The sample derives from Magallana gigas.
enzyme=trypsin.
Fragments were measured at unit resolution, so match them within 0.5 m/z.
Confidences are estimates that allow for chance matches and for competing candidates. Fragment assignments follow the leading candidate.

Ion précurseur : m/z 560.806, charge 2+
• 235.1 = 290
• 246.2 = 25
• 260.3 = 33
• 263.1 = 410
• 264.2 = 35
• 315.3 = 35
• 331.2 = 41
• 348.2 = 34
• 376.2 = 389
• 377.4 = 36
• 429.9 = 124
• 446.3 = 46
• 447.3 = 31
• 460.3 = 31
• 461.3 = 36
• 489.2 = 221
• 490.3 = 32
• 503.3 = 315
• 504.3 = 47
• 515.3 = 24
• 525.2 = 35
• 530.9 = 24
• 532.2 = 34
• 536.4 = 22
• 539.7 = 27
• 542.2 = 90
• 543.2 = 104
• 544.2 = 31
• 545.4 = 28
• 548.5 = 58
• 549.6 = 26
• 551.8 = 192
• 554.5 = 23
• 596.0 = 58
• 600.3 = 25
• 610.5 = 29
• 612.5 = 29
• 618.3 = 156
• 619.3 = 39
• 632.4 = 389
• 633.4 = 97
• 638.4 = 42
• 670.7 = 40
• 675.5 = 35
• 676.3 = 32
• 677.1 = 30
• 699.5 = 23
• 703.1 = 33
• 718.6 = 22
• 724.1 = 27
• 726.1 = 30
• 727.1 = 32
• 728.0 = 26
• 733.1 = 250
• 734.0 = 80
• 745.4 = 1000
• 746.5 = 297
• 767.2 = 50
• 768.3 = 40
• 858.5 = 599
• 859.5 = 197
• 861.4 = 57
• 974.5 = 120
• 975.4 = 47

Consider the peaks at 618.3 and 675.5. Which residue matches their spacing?
Gap 57.2: glycine (G), residue mass 57.0.

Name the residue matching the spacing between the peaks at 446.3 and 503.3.
Measured gap 57.0 versus residue mass 57.0: a match to glycine (G).

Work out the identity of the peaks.
mz,ion
235.1,a2
260.3,y2
263.1,b2
348.2,a3
376.2,b3
377.4,b3 iso1
429.9,y7²⁺
446.3,y3
461.3,a4
489.2,b4
490.3,b4 iso1
503.3,y4
504.3,y4 iso1
551.8,precursor-H2O²⁺
600.3,b5-H2O
618.3,b5
619.3,b5 iso1
632.4,y5
633.4,y5 iso1
675.5,b6
745.4,y6
746.5,y6 iso1
858.5,y7
859.5,y7 iso1
861.4,b7
974.5,b8
975.4,b8 iso1

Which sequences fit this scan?
DFILEGWLK
Confidence in the match: confident

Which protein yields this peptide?
Arf-GAP with dual PH domain-containing protein 1 (A0A8W8IG83), residues 255 to 263 (shared; other genes: 2).

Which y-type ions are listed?
y2, y3, y4, y5, y6 and y7.